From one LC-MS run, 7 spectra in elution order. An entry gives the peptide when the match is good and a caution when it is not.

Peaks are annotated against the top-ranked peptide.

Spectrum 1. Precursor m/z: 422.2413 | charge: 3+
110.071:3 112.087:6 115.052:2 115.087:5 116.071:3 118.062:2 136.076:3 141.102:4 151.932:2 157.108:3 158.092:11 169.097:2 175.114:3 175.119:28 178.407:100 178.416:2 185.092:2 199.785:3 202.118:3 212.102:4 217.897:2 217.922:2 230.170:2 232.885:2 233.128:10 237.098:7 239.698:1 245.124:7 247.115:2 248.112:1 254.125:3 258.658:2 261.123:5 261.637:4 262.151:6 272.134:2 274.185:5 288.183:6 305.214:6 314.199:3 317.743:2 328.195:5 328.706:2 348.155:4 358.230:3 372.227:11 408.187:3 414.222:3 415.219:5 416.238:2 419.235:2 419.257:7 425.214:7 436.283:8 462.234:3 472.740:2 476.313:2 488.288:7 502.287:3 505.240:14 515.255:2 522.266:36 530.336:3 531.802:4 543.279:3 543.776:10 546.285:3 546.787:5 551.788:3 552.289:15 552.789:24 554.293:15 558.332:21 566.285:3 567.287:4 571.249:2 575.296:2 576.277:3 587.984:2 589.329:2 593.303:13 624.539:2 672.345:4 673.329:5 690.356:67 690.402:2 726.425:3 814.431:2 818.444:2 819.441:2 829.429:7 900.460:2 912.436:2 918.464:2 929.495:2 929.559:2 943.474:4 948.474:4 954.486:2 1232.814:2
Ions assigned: y1 +R (175.119); y2 +S (262.151); y3 +Y (425.214); y4 +P (522.266); y4++ (261.637); y5 +A (593.303); y6 +P (690.356); b1 +[TMTpro]-N (419.257); b2++ +R (288.183); b4++ +PA (372.227); b6++ +PY (502.287); y1-H2O (157.108); y1-NH3 (158.092); y2-NH3 (245.124); y3-NH3 (408.187); y4-NH3 (505.240); y5-H2O (575.296); y5-NH3 (576.277); y6-H2O (672.345); y6-NH3 (673.329); y7-NH3 (829.429); y7-NH3++ (415.219); b2-NH3 (558.332); b3-NH3++ (328.195); b4-NH3 (726.425); parent-H2O+++ (416.238); internal PA-CO (141.102); internal PA (169.097); internal PY-CO (233.128); internal PY (261.123); internal PYS (348.155); immonium R-NH3 (112.087); immonium Y (136.076); tag ion (305.214)
Best match: [TMTpro]-NRPAPYSR [firm]
PTMs: a TMTpro tag on the N-terminus
Molecular formula: C49[13C]7H90N16[15N]2O15
Precursor mass error: +1.0 ppm

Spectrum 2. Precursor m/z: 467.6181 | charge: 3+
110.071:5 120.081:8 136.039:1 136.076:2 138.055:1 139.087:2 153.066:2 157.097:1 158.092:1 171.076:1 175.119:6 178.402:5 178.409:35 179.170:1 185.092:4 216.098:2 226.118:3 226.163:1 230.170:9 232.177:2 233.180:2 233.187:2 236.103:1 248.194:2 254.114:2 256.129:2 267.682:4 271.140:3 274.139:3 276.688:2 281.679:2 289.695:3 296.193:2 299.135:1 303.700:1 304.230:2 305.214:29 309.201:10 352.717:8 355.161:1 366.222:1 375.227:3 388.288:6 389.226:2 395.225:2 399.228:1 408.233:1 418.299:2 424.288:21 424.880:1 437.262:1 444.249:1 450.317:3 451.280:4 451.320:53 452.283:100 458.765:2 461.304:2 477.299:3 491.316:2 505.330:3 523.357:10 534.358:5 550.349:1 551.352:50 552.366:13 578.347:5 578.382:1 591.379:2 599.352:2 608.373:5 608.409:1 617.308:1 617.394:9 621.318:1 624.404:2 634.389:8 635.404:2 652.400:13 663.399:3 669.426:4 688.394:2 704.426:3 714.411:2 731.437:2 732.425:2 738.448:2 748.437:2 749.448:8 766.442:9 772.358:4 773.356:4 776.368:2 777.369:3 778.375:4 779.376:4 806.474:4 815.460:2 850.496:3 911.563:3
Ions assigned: y1 +K[TMTpro] (451.320); y1++ (226.163); y2 +T (552.366); y2++ (276.688); y3 +T[Dehydrated] (635.404); y4 +N (749.448); y4++ (375.227); y5 +T (850.496); b1 +[TMTpro]-F (452.283); b2 +V (551.352); b3 +T (652.400); b4 +N (766.442); y2-H2O (534.358); y2-H2O++ (267.682); y3-H2O (617.394); y3-H2O++ (309.201); y4-H2O (731.437); y4-NH3 (732.425); y4-H2O++ (366.222); b3-H2O (634.389); b4-H2O (748.437); a1 (424.288); a2 (523.357); a3 (624.404); a4 (738.448); internal T[Dehydrated]T-CO (157.097); internal T[Dehydrated]T (185.092); internal TN (216.098); internal TNT[Dehydrated] (299.135); immonium F (120.081); tag ion (305.214)
Best match: [TMTpro]-FVTNT[Dehydrated]TK[TMTpro] [good]
PTMs: a TMTpro tag on the N-terminus, dehydration on T5 and a TMTpro tag on K7
Molecular formula: C52[13C]14H107N11[15N]4O17
Precursor mass error: +0.3 ppm

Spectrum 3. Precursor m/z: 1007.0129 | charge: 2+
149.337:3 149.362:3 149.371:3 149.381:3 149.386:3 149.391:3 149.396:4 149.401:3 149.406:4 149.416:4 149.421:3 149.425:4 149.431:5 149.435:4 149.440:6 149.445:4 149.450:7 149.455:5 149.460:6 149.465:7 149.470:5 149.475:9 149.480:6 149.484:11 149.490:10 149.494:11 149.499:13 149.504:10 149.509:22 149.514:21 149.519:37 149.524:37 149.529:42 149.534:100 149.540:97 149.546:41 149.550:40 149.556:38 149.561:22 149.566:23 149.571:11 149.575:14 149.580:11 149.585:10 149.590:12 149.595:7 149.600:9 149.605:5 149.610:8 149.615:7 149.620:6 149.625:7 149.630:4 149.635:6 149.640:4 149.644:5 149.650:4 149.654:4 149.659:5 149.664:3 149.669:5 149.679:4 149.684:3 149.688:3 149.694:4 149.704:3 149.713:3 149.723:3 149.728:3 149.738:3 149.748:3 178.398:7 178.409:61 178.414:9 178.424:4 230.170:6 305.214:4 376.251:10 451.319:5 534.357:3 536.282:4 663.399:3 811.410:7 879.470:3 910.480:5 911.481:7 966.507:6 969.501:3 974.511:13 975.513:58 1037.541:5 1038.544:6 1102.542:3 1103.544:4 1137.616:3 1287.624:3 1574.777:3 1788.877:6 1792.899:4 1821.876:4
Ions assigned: no assignments
Best match: no confident match

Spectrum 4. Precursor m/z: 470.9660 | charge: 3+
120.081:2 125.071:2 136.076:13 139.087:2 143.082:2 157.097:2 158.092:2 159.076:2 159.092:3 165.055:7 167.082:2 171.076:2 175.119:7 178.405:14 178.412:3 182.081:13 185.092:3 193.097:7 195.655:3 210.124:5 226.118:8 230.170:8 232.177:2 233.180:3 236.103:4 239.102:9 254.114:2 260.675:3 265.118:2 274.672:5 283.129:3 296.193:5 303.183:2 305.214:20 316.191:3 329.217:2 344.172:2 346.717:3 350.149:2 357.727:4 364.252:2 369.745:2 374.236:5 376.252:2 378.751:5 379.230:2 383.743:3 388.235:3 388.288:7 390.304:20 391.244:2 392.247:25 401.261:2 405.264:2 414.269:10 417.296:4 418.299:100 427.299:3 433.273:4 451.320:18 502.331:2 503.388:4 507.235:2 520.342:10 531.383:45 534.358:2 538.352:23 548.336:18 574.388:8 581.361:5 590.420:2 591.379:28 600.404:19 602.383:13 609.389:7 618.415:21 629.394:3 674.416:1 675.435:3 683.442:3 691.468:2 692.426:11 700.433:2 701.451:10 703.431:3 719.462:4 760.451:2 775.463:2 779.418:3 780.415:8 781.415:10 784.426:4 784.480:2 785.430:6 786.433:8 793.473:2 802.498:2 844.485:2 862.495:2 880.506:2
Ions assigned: y1 +K[TMTpro] (451.320); y2 +S (538.352); y3 +A (609.389); y4 +T[Dehydrated] (692.426); y4++ (346.717); y5 +T (793.473); y6 +S (880.506); b1 +[TMTpro]-I (418.299); b2 +I (531.383); b3 +S (618.415); b4 +T (719.462); b5 +T[Dehydrated] (802.498); y2-H2O (520.342); y2-H2O++ (260.675); y3-H2O (591.379); y3-H2O++ (296.193); y4-H2O (674.416); y5-H2O (775.463); y5-H2O++ (388.235); y6-H2O (862.495); b3-H2O (600.404); b4-H2O (701.451); a1 (390.304); a2 (503.388); a3 (590.420); a4 (691.468); internal TT[Dehydrated]-CO (157.097); internal AS (159.076); internal TT[Dehydrated]-H2O (167.082); internal TT[Dehydrated] (185.092); tag ion (305.214)
Best match: [TMTpro]-IISTT[Dehydrated]ASK[TMTpro] [fair] / [TMTpro]-IISTTAS[Dehydrated]K[TMTpro] [speculative]

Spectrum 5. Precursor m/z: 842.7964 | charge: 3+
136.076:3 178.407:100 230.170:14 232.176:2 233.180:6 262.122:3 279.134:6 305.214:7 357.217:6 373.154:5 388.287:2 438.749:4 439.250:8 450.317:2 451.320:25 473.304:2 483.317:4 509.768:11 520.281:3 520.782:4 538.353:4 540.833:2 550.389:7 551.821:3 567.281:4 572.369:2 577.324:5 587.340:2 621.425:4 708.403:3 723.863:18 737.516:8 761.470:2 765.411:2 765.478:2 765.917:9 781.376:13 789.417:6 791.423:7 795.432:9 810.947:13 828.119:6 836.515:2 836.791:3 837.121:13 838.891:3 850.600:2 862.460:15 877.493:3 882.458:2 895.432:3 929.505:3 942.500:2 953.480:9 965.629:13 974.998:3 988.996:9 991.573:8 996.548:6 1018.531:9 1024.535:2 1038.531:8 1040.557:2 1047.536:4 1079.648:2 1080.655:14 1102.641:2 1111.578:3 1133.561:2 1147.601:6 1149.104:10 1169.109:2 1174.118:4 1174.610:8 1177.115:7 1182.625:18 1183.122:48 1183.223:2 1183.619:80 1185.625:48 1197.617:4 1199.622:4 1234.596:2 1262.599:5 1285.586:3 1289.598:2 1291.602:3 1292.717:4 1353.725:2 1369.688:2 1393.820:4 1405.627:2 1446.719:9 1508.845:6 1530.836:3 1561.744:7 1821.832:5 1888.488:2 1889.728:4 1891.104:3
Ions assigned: y1 +K[TMTpro] (451.320); y2 +V (550.389); y3 +A (621.425); y5 +TN (836.515); y6 +C[Carbamidomethyl] (996.548); y7 +D[Cation:Na] (1133.561); y7++ (567.281); y8 +E (1262.599); y10 +AI (1446.719); y10++ (723.863); y11 +D (1561.744); y11++ (781.376); y12++ +D (838.891); y13++ +L (895.432); b1 +[TMTpro]-K[TMTpro] (737.516); b2 +L (850.600); b3 +D (965.629); b3++ (483.317); b4 +D (1080.655); b4++ (540.833); b7 +AIE (1393.820); b8 +D[Cation:Na] (1530.836); b8++ (765.917); b11++ +C[Carbamidomethyl]TN (953.480); b12++ +A (988.996); b13++ +V (1038.531); parent-H2O+++ (836.791); parent-NH3+++ (837.121); tag ion (305.214)
Best match: [TMTpro]-K[TMTpro]LDDAIEDC[Carbamidomethyl]TNAVK[TMTpro] and a sodium ion in place of a proton (+21.982 Da), position not fixed by the fragments [good]

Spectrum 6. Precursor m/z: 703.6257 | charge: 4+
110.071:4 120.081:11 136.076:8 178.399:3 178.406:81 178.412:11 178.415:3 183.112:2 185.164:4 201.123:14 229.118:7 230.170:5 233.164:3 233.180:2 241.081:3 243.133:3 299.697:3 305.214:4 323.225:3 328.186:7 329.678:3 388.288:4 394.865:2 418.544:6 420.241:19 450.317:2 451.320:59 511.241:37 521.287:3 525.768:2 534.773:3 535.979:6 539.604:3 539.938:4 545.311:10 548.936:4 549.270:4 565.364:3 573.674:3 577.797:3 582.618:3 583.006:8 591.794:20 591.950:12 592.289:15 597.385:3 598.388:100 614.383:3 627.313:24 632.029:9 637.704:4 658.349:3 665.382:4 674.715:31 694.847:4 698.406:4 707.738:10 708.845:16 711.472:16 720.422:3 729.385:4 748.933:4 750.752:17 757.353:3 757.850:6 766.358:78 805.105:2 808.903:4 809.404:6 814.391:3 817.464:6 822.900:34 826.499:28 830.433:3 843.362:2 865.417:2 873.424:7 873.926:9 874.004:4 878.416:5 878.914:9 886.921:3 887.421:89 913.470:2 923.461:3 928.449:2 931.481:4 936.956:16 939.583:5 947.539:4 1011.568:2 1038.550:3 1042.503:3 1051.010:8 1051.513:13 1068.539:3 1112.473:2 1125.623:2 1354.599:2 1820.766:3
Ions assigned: y1 +K[TMTpro] (451.320); y2 +F (598.388); y2++ (299.697); y3 +I (711.472); y4 +D (826.499); y5 +I (939.583); y9++ (698.406); b1 +[TMTpro]-N[Deamidated] (420.241); b2 +T (521.287); b3 +H (658.349); b3++ (329.678); b4 +A (729.385); b5 +T (830.433); b6 +T (931.481); b7 +H (1068.539); b7++ (534.773); b8++ +N (591.794); b8+++ (394.865); b9++ +A (627.313); b9+++ (418.544); b10++ +Y (708.845); b11++ +D (766.358); b11+++ (511.241); b12++ +L (822.900); b12+++ (548.936); b13++ +E (887.421); b13+++ (591.950); b14++ +V (936.956); b16++ +ID (1051.010); b6-H2O (913.470); b7-NH3 (1051.513); b7-H2O++ (525.768); b11-H2O++ (757.353); b11-NH3++ (757.850); b12-NH3++ (814.391); b13-H2O++ (878.416); b13-NH3++ (878.914); b14-NH3++ (928.449); b16-NH3++ (1042.503); internal DL-CO (201.123); internal DL (229.118); internal LE (243.133); internal VID (328.186); immonium H (110.071); immonium F (120.081); immonium Y (136.076); tag ion (305.214); b12+++ M+1 (549.270); b13+++ M+1 (592.289)
Best match: [TMTpro]-N[Deamidated]THATTHNAYDLEVIDIFK[TMTpro] [firm]
PTMs: a TMTpro tag on the N-terminus, deamidation on N1 and a TMTpro tag on K19
Molecular formula: C114[13C]14H197N27[15N]4O39
Precursor mass error: +0.0 ppm

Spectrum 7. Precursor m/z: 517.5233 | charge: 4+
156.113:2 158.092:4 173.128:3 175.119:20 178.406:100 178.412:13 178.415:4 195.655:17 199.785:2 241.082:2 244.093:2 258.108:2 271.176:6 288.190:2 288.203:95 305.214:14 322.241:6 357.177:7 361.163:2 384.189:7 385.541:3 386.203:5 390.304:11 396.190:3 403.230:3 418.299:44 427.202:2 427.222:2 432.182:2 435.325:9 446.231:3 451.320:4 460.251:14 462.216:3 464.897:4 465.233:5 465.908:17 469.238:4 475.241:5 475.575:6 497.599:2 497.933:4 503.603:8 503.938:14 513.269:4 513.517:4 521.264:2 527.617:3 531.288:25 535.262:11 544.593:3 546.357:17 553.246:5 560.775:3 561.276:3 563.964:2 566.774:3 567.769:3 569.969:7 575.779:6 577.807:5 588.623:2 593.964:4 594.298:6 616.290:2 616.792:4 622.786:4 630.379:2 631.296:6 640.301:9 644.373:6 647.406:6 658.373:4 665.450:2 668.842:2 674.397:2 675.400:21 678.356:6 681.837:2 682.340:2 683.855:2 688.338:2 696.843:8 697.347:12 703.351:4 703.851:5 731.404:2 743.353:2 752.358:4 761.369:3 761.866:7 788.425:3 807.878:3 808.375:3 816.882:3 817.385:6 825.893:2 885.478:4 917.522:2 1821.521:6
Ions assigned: no assignments
Best match: none found

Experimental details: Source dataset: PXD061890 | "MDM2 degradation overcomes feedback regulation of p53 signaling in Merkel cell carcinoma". organism=Homo sapiens. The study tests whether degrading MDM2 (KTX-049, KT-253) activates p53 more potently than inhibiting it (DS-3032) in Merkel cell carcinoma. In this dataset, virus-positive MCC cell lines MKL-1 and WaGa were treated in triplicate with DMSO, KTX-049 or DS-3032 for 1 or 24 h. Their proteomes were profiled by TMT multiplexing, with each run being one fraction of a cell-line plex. Peptides were generated by digestion with trypsin. MS2 spectra: HCD, acquired on Orbitrap Fusion Lumos.